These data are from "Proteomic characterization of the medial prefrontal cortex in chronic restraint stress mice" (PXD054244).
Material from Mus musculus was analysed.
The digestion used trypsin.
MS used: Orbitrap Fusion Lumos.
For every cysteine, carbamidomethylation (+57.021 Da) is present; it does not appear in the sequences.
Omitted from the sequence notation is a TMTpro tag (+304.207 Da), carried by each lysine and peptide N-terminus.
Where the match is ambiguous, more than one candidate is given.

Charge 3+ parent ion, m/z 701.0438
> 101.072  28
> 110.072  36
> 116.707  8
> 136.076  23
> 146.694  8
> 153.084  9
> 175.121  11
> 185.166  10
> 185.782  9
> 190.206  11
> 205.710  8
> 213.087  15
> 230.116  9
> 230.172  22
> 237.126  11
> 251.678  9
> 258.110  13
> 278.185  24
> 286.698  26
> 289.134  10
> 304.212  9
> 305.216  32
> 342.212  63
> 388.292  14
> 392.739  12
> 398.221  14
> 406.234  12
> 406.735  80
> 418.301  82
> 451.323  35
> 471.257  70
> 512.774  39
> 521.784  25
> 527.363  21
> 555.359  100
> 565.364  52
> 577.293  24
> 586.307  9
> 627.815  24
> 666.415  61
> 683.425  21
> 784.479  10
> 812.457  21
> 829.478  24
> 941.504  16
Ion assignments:
ion	m/z
b2	555.359
b1	418.301
b4++	406.735
b5++	471.257
b3++	342.212
y3	666.415
y2	565.364
b6-H2O++	512.774
Imm-H	110.072
y1	451.323
intact tag	305.216
Imm-Q	101.072
b6++	521.784
y4	829.478
b8-H2O++	627.815
b7-H2O++	577.293
b2++	278.185
Imm-Y	136.076
a2	527.363
b4	812.457
b3	683.425
b5	941.504
b4-NH3++	398.221
internal QE	258.110
y4-H2O++	406.234
b7++	586.307
internal QE-CO	230.116
Likeliest peptide: LHQEETETYTNK
Conf.: almost certain, 99%
Calculated mass: 2100.0984 Da
Backbone bonds with an ion: 11 of 11
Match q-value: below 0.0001